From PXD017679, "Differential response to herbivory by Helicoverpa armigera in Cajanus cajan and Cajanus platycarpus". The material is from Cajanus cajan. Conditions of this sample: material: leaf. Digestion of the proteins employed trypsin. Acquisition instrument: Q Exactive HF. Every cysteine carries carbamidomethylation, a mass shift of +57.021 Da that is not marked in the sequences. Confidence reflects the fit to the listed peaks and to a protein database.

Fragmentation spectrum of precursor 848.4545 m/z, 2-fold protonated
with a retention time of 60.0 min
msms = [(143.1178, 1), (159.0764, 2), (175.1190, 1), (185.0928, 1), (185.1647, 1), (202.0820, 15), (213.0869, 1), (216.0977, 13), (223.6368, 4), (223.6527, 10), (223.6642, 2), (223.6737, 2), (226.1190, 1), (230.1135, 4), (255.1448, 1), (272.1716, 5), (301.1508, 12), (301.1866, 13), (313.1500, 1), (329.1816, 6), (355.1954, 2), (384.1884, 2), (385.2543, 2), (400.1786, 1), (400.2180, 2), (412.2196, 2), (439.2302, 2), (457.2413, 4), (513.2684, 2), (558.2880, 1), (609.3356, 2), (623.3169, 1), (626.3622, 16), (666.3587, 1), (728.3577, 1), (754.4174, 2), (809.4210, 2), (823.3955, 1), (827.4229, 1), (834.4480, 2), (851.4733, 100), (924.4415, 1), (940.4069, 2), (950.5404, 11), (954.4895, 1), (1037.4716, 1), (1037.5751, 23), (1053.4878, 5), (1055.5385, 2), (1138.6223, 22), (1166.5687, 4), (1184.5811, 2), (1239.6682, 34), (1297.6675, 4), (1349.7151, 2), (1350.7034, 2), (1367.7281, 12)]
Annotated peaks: 175.1190 = y1 +R, 272.1716 = y2 +P, 385.2543 = y3 +L, 626.3622 = y6 +PGS, 754.4174 = y7 +Q, 851.4733 = y8 +P, 950.5404 = y9 +V, 1037.5751 = y10 +S, 1138.6223 = y11 +T, 1239.6682 = y12 +T, 1367.7281 = y13 +Q, 159.0764 = b2 +TG, 216.0977 = b3 +G, 329.1816 = b4 +I, 457.2413 = b5 +Q, 558.2880 = b6 +T, 255.1448 = y2-NH3, 609.3356 = y6-NH3, 834.4480 = y8-NH3, 1349.7151 = y13-H2O, 1350.7034 = y13-NH3, 439.2302 = b5-H2O, 728.3577 = b8-H2O, 827.4229 = b9-H2O, 301.1866 = a4, 226.1190 = int PQ, 230.1135 = int QT, 355.1954 = int PGSL, 400.2180 = int GIQT, 412.2196 = int SVPQ
Sequence: TGGIQTTSVPQPGSLPR
Match confidence: 99%
Mods: none
Precursor mass error: -0.4 ppm
Share of listed intensity explained: 78%
Bonds covered: 13 of 16
Taxon: Cajanus cajan
Residues the ladder does not order: T1-G2, P12-S14